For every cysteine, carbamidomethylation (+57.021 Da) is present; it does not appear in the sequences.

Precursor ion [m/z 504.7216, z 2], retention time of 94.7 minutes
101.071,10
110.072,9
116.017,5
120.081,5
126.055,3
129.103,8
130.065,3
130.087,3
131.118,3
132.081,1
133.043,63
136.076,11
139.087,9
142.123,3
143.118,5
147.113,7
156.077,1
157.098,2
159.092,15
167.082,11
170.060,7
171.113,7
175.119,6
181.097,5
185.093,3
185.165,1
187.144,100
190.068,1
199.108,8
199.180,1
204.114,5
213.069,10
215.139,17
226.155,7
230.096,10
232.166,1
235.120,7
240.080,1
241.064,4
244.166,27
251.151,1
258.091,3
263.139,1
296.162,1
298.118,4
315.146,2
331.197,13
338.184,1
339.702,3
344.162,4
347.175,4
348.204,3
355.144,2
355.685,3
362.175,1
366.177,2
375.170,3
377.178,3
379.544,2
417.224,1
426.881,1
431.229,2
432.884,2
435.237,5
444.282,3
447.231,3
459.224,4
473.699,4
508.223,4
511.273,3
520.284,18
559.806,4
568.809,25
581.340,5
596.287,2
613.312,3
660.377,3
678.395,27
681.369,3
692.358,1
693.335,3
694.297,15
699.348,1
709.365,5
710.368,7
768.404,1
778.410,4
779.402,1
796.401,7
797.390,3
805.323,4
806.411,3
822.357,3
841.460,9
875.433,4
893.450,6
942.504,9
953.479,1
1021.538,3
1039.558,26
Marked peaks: 101.071 = Q immonium, 159.092 = W immonium, 175.119 = y1, 298.118 = b2-NH3, 315.146 = b2, 377.178 = y3, 508.223 = y4, 694.297 = y5, 805.323 = y6-NH3, 822.357 = y6
Best hit: WQWMSDR (75%)
Neutral mass: 1007.429 Da

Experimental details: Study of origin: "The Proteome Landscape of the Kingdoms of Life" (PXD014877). The sample: organism: Gallus gallus; fraction: high-pH fraction 7. Protease: trypsin. Instrument used: Q Exactive. Fragmentation used: HCD.